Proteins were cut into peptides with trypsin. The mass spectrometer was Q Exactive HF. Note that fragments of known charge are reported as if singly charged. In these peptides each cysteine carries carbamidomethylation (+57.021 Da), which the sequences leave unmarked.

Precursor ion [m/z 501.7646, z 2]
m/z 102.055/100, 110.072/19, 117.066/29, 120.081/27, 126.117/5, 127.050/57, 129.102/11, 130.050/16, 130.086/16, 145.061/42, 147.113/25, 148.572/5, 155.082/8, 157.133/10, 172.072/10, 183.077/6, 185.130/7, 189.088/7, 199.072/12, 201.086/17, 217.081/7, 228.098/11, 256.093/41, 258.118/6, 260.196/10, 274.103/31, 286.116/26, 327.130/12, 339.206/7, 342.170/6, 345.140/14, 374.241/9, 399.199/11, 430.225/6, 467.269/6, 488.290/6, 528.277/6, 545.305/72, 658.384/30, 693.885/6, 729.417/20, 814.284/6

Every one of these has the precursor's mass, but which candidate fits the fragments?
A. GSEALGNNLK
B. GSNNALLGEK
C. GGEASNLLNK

Candidate A: GSEALGNNLK.

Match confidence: 0.99
Fragment annotation: y1 147.113, y2 260.196, y3 374.241, y5 545.305, y6 658.384, b2 145.061, b3 274.103, b4 345.140, y1-H2O 129.102, y1-NH3 130.086, y5-NH3 528.277, b2-H2O 127.050, b3-H2O 256.093, b4-H2O 327.130, a2 117.066, internal AL-CO 157.133, internal GN 172.072, internal EA-H2O 183.077, internal AL 185.130, internal SE-CO 189.088, internal SE-H2O 199.072, internal EA 201.086, internal SE 217.081, internal GNN 286.116, internal LGNN 399.199, immonium E 102.055